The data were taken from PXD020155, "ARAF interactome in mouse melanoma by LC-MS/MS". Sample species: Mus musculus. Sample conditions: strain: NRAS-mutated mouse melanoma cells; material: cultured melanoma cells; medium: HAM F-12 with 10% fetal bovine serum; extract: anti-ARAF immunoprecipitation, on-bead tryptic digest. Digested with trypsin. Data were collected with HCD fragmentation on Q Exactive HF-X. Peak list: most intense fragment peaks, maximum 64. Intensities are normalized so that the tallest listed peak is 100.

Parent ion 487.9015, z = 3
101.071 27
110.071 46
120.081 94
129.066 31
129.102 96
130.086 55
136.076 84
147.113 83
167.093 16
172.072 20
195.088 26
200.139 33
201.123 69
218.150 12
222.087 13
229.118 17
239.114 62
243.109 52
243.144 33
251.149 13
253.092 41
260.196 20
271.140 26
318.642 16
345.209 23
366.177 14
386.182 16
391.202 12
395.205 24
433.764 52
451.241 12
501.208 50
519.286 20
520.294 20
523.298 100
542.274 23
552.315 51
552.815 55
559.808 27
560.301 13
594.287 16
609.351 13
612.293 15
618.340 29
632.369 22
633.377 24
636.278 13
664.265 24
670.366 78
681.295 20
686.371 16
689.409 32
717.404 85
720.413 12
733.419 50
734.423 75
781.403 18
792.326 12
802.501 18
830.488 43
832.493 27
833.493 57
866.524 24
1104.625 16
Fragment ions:
y1	147.113
y4	523.298
y5	670.366
y9 2+	612.293
b2	239.114
b3	386.182
b4	501.208
b5	664.265
b6	792.326
y1-H2O	129.102
y1-NH3	130.086
y6-NH3	781.403
y6-NH3 2+	391.202
a5	636.278
imm. Q	101.071
imm. H	110.071
imm. F	120.081
imm. Y	136.076
Proposed sequence: THFDYQFGYRK
Assignment confidence: 0.99
Chemical formula: C69H92N18O18
Calculated mass: 1460.6837 Da
Explained intensity: 40%
Cleavages seen: 7 of 10
From protein: La-related protein 1 (Larp1, Q6ZQ58)
Taxon: Mus musculus
Residues the ladder does not order: T1-H2, G8-R10
Probably mixed in: AGNLGGGVVTIERSK, 3+, precursor 486.61. Ions: b2 129.066, b3 243.109, y4 519.286, y5 632.369, y6 733.419